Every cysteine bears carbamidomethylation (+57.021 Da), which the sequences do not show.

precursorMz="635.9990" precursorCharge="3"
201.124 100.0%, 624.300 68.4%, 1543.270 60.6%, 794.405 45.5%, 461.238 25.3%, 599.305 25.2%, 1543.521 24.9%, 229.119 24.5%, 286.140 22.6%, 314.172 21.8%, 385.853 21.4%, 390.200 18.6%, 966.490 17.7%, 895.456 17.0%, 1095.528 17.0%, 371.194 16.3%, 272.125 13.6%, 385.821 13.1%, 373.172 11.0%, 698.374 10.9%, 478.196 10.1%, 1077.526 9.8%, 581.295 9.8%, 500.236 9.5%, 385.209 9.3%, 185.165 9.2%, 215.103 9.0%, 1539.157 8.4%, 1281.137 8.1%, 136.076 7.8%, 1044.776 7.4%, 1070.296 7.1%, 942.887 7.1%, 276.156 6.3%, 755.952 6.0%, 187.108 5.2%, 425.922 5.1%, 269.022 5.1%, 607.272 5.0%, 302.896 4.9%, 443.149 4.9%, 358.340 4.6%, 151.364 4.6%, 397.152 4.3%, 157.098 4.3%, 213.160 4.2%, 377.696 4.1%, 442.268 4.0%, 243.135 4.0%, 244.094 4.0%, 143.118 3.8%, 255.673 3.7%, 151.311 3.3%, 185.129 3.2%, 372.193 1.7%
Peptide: DLGVDVVIEATGIYANEK
Assignment confidence: confident
Lower-ranked matches: none
Calculated monoisotopic mass: 1904.9731 Da
Explained intensity: 72%
Cleavages seen: 14 of 17
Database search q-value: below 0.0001
Order taken from the database: D1-L2, G12-I13, E17-K18
Fragment matches: y2 +EK 276.156 | y3 +N 390.200 | y4 +A 461.238 | y5 +Y 624.300 | y7 +GI 794.405 | y8 +T 895.456 | y9 +A 966.490 | y10 +E 1095.528 | b2 +DL 229.119 | b3 +G 286.140 | b4 +V 385.209 | b5 +D 500.236 | b6 +V 599.305 | b7 +V 698.374 | y3-H2O 372.193 | y3-NH3 373.172 | y5-NH3 607.272 | y10-H2O 1077.526 | b6-H2O 581.295 | a2 201.124 | internal GV 157.098 | internal VI-CO 185.165 | internal VD-CO 187.108 | internal VI 213.160 | internal VD 215.103 | internal IE 243.135 | internal NE 244.094 | internal GVD 272.125 | internal VDV 314.172 | internal GVDV 371.194 | internal YANE 478.196 | immonium Y 136.076

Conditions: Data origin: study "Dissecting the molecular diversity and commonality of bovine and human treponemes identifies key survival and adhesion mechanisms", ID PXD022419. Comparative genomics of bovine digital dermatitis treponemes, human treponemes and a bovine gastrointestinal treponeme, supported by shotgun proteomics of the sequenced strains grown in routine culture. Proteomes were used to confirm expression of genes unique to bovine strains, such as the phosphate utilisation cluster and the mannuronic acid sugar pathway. Sample conditions: organism: Treponema phagedenis; material: cell pellet. Proteolysis: trypsin. MS/MS acquired on Q Exactive.